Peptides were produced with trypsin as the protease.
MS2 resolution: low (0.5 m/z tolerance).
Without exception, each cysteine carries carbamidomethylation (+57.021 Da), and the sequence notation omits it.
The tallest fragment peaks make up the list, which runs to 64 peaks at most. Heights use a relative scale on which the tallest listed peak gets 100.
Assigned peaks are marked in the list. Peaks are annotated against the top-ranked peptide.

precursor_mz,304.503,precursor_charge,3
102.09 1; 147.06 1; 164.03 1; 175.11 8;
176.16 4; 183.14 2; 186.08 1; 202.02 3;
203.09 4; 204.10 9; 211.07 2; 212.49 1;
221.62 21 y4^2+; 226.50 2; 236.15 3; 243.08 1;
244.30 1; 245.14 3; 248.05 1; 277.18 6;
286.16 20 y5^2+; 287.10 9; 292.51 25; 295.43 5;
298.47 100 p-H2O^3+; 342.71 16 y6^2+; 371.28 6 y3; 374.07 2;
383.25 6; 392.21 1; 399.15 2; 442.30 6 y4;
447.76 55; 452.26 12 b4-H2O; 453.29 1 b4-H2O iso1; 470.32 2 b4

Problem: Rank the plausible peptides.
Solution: QVIEASHK
Probability correct: 99%

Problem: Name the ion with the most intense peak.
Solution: m/z 298.47 is identified as p-H2O^3+, representing the whole peptide after loss of water.

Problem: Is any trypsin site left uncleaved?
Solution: Missed sites: 0.

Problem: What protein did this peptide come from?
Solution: Phosphoenolpyruvate-protein phosphotransferase (ptsI, P51183), residues 489 to 496 (other genes whose proteins hold it: 3).

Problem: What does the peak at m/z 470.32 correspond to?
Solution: It is b4 at m/z 470.32: the first 4 residues (QVIE), charge 1+.